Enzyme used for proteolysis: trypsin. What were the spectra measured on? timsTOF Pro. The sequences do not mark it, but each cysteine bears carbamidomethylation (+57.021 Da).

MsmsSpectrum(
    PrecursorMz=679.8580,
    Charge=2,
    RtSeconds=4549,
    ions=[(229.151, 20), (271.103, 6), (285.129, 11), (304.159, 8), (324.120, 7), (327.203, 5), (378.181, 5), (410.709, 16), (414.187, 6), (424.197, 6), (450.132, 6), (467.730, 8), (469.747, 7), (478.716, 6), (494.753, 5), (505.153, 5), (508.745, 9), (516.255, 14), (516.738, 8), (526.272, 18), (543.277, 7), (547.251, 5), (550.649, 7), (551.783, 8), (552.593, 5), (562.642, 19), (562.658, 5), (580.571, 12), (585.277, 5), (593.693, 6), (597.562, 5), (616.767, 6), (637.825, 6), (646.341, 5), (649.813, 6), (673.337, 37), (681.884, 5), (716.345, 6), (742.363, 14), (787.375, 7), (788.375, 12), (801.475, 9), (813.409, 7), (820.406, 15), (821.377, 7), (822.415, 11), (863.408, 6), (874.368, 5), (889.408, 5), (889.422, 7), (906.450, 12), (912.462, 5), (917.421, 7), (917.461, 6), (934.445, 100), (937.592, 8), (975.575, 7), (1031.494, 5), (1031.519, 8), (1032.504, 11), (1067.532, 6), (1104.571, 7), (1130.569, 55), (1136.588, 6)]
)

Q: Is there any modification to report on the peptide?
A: No modifications to list.

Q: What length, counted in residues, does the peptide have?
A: Residues: 12.

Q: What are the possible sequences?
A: FAGLHFFNPVPL - confident

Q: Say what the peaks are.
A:
934.445	b8
1130.569	b10
673.337	b6
229.151	y2
526.272	b5
410.709	b7++
820.406	b7
516.255	b9++
906.450	a8
467.730	b8++
1031.519	b9
917.421	b8-NH3

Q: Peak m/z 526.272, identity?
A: At m/z 526.272 the ion is b5, which denotes the first 5 residues (FAGLH), charge 1+.

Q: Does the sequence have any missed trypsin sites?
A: No site was missed.